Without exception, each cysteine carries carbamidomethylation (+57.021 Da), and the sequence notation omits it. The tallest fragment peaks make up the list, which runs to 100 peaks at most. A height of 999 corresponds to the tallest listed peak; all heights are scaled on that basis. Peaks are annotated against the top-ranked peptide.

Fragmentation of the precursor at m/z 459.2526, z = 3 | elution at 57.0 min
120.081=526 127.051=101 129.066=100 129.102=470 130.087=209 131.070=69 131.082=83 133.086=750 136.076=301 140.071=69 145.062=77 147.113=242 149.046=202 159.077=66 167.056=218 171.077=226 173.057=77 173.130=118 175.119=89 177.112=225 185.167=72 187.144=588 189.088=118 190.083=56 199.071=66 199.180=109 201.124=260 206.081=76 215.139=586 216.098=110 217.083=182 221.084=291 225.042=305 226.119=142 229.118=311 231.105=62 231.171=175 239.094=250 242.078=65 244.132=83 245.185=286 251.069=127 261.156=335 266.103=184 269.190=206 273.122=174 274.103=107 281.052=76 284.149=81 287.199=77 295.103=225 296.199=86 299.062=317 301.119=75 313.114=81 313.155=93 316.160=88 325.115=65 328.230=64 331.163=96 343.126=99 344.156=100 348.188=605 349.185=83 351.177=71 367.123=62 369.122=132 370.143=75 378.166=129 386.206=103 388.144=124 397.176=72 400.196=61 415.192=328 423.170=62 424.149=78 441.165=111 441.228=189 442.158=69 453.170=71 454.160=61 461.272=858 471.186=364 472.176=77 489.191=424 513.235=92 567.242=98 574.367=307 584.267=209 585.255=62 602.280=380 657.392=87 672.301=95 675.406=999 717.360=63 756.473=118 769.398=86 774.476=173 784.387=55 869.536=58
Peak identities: 147.113: y1 +K, 261.156: y2 +N, 131.082: y2++, 348.188: y3 +S, 461.272: y4 +L, 675.406: y6 +TI, 774.476: y7 +V, 217.083: b2 +TD, 274.103: b3 +G, 489.191: b5 +SQ, 602.280: b6 +I, 129.102: y1-H2O, 130.087: y1-NH3, 244.132: y2-NH3, 331.163: y3-NH3, 657.392: y6-H2O, 199.071: b2-H2O, 343.126: b4-H2O, 471.186: b5-H2O, 584.267: b6-H2O, 585.255: b6-NH3, 784.387: b8-H2O, 189.088: a2, 273.122: internal GSQ, 386.206: internal GSQI, 388.144: internal DGSQ
ID: TDGSQIVTILSNK
Certainty: near certain, 99%
Calculated monoisotopic mass: 1374.7355 Da | Intensity explained: 37% | Backbone bonds with an ion: 9 of 12 | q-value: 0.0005 | Measured neutral mass: 1374.736 Da

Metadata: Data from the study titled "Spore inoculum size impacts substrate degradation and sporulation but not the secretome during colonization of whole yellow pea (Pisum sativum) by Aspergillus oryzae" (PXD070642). Organisms in this study: Lathyrus oleraceus and Aspergillus oryzae RIB40. Protease for the digest: trypsin. The mass spectrometer used for acquisition was Orbitrap Exploris 480.